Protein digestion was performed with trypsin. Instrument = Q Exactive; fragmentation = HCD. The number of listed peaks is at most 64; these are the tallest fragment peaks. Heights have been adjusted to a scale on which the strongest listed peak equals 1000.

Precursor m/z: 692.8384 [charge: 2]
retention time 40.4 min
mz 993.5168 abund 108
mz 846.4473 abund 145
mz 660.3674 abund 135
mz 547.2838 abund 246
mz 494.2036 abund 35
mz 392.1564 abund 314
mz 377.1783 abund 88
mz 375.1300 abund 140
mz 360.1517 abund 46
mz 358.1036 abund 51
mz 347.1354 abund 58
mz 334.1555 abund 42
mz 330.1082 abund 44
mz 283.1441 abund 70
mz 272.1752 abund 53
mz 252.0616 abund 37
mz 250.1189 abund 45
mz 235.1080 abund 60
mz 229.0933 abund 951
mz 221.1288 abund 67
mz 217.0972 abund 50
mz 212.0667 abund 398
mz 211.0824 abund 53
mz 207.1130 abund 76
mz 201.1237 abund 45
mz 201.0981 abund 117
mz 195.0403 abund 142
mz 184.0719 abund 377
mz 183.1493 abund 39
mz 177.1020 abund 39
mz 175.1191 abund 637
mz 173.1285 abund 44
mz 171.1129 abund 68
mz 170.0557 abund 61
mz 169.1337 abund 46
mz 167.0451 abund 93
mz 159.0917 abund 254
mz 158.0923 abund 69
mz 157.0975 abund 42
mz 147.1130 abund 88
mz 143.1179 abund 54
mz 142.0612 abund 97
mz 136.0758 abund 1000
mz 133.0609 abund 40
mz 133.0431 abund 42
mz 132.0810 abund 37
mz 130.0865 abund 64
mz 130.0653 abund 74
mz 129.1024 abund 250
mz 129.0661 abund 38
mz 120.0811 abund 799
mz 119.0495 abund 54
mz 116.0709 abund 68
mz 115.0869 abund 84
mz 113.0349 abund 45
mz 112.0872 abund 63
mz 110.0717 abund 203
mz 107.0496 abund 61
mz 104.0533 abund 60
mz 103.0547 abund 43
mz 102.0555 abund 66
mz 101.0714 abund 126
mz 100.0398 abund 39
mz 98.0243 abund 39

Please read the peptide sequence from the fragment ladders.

Converting the precursor at m/z 692.8384 (2+) to neutral mass gives 1383.662 Da.

y fragments, read from the C-terminus, starting with one water and one proton (19.018):
y1 175.1191: +156.1013 = R
y3 377.1783: +202.0592 = a gap (could be A + M, or D + S, in either order)
y5 547.2838: +170.1055 = a gap (could be A + V, or G + L/I, in either order)
y6 660.3674: +113.0836 = L/I
y7 846.4473: +186.0799 = W
y8 993.5168: +147.0695 = F
MH+ exceeds the last y ion by 391.15, corresponding to residues not identified by this step

b series, N-terminal end first, starting from the mass of a proton (1.007):
b2 229.0933: +228.0860 = a gap (could be M + P, or N + N, in either order)
b3 392.1564: +163.0631 = Y

Sequence with mass gaps: [gap 228.0860]YFWL[gap 170.1055][gap 202.0592]R. L = Leu or Ile.

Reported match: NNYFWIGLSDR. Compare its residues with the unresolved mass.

228.0860 = NN (calculated 228.086)
170.1055 = GL (calculated 170.106)
202.0592 = SD (calculated 202.059)
Peptide mass: 1383.657 Da (calculated).

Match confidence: firm, 99%
Ions assigned:
| m/z | ion |
|---|---|
| 112.0872 | R-17 immonium |
| 120.0811 | F immonium |
| 136.0758 | Y immonium |
| 143.1179 | internal IG-28 |
| 158.0923 | y1-17 |
| 159.0917 | W immonium |
| 171.1129 | internal IG |
| 173.1285 | internal LS-28 |
| 175.1191 | y1 |
| 201.0981 | a2 |
| 201.1237 | internal LS |
| 211.0824 | b2-18 |
| 212.0667 | b2-17 |
| 229.0933 | b2 |
| 334.1555 | internal FW |
| 360.1517 | y3-17 |
| 375.1300 | b3-17 |
| 377.1783 | y3 |
| 392.1564 | b3 |
| 547.2838 | y5 |
| 660.3674 | y6 |
| 846.4473 | y7 |
| 993.5168 | y8 |